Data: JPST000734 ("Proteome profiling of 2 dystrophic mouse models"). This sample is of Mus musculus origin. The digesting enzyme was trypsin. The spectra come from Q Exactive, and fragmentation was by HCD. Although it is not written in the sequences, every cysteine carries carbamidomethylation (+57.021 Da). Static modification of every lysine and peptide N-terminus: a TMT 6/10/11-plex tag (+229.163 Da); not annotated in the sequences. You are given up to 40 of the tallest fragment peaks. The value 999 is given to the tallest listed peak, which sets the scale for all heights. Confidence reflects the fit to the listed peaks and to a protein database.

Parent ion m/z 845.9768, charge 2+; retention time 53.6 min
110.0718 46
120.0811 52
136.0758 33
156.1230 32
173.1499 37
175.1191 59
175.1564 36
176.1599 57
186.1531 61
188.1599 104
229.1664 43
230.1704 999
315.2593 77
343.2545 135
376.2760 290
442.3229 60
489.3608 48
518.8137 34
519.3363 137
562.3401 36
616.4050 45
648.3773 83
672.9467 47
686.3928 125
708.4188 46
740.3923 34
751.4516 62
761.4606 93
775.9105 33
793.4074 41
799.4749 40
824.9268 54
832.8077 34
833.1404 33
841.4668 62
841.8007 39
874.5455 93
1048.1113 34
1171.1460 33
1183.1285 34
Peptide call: LVEDLVCAGEK
Confidence: firm, 99%
Elemental formula: C68[13C]8H129N15[15N]2O23S | Precursor mass error: +0.8 ppm | Intensity explained: 52% | Bonds covered: 7 of 10 | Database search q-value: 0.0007 | Protein: HEAT repeat-containing protein 1 (Heatr1, G3X9B1) | Measured neutral mass: 1689.939 Da | Order not fixed by the main ion series: E3-D4, C7-A8, G9-E10
Fragment annotation: {"230.1704": "tag ion", "315.2593": "a(1)", "343.2545": "b(1)", "376.2760": "y(1)", "442.3229": "b(2)", "562.3401": "y(3)", "686.3928": "b(4)", "793.4074": "y(5)", "799.4749": "b(5)"}